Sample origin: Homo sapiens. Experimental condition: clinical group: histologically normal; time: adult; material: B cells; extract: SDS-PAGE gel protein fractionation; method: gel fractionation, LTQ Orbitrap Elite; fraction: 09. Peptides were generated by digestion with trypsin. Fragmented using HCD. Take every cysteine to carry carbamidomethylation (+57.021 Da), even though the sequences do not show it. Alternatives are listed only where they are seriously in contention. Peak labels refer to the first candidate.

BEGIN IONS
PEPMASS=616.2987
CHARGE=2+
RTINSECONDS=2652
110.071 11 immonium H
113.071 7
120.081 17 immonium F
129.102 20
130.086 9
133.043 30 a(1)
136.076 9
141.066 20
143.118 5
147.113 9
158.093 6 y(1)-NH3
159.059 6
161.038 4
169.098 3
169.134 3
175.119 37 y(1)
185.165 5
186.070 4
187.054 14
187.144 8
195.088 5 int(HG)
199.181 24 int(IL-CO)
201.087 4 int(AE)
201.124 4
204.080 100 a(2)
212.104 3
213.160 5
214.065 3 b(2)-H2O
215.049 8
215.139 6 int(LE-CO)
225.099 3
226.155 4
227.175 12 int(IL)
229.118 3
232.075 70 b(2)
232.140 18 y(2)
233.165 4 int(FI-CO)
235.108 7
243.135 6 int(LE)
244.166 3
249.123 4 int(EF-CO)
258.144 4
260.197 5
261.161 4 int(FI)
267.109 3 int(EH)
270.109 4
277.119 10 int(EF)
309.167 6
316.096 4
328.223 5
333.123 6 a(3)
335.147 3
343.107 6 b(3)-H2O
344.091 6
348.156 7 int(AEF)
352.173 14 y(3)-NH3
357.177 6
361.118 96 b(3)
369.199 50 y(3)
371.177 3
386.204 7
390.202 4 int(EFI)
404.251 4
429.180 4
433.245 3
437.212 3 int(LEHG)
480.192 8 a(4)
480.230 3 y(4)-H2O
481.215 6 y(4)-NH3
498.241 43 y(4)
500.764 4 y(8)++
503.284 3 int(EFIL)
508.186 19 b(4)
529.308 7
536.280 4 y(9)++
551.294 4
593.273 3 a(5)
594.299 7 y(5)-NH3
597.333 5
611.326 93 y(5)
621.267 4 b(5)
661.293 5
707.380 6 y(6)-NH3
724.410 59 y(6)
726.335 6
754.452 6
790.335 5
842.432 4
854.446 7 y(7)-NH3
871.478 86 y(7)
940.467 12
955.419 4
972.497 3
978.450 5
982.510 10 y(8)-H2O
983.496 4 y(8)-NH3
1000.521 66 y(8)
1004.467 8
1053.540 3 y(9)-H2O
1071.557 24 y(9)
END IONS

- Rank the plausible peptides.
  CAEFILEHGR 99%

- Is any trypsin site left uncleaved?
  It has none.